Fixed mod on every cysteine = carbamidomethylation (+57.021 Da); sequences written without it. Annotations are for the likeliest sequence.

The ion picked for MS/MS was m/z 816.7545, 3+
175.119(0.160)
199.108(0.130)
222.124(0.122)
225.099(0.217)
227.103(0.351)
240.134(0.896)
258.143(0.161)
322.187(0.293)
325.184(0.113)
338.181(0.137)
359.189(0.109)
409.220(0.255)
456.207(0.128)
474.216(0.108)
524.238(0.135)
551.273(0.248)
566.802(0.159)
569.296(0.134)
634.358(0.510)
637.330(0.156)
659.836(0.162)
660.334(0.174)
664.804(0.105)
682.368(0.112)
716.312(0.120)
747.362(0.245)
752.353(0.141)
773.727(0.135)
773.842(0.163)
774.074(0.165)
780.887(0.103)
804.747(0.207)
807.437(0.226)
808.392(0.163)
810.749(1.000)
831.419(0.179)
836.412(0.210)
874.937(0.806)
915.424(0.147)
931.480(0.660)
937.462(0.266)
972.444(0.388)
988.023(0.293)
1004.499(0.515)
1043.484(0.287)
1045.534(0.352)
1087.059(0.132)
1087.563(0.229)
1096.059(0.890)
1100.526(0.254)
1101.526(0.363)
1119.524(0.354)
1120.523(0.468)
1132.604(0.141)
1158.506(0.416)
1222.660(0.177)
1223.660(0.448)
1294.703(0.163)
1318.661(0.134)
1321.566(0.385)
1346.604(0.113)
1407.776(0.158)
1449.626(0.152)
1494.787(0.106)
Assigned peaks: 175.119 (y1), 660.334 (y5), 747.362 (y6), 1004.499 (y9), 1132.604 (y10), 566.802 (y10++), 1318.661 (y12), 659.836 (y12++), 780.887 (y14++), 831.419 (y15++), 874.937 (y16++), 931.480 (y17++), 988.023 (y18++), 1045.534 (y19++), 1096.059 (y20++), 258.143 (b2), 359.189 (b3), 474.216 (b4), 1087.059 (y20-H2O++), 240.134 (b2-H2O), 456.207 (b4-H2O), 569.296 (b5-H2O), 682.368 (b6-H2O), 810.749 (parent-H2O+++), 1087.563 (y20-H2O++ isotope)
Match: EKTDLLSTLEGEKGSLSEVQER
Match confidence: 99%
Matched intensity: 47% | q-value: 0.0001 | Organism: Psylliodes chrysocephalus | Precursor neutral mass: 2447.242 Da | Residues whose order the peaks leave open: E1-K2, L9-E10, G11-E12, G14-L16, E18-E21
Probable second peptide in the scan: GAWVHPEIDNPEYTSDPNLYK/3 at m/z 815.71, with 551.273 (b5), 634.358 (y5), 836.412 (y7), 937.462 (y8), 1100.526 (y9), 1119.524 (b10)

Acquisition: This one is from Psylliodes chrysocephalus. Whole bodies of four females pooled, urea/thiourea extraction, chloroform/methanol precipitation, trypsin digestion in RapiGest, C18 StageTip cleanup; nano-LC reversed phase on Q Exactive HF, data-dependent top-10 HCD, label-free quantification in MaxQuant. The sample: material: whole body, adult females (pool of 4). The peptides come from proteins digested with trypsin. Fragmentation used: HCD.